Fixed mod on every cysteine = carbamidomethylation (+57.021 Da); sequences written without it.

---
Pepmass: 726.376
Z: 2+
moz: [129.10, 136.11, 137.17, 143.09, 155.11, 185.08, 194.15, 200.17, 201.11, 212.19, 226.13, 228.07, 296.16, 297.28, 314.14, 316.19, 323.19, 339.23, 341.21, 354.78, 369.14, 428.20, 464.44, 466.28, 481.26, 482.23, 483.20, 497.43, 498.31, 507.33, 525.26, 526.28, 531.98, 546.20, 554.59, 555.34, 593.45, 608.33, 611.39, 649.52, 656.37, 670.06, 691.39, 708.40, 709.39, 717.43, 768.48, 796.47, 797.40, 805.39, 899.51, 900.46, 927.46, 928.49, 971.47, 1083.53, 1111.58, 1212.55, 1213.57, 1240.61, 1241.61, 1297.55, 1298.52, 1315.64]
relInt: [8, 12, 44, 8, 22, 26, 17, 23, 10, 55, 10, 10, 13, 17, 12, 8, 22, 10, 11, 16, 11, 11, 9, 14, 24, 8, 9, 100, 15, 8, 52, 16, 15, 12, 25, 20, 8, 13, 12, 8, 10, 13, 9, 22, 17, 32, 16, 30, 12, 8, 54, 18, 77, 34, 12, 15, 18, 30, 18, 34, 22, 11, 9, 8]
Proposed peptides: {"ISNR[Label:13C(6)15N(4)]PAFMPSEGK[Label:13C(6)15N(2)]": "50%", "LSNR[Label:13C(6)15N(4)]PAFMPSEGK[Label:13C(6)15N(2)]": "50%"}
The I/L forms fit the peaks equally well.
Peak assignments for the first candidate: y1-H2O 137.17; y1 155.11; y2-H2O 194.15; b2 201.11; y2 212.19; y3-H2O 323.19; y3 341.21; y4 428.20; b8 2+ or b4-NH3 464.44; b4 481.26; b4 13C 482.23; y5 525.26; y5 13C 526.28; y6 656.37; y12 2+ 670.06; precursor-H2O 2+ 717.43; a7 768.48; b7 796.47; b7 13C 797.40; a8 899.51; b8 927.46; b8 13C 928.49; y9 971.47; a10 1083.53; b10 1111.58; b11 1240.61; b11 13C 1241.61; b12 1297.55; b12 13C 1298.52

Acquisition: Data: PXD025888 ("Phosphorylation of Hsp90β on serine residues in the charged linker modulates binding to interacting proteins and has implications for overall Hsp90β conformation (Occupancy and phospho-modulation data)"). Sample species: Homo sapiens. Mass spectrometer used: Orbitrap Fusion. MS2 resolution: low (0.5 m/z tolerance).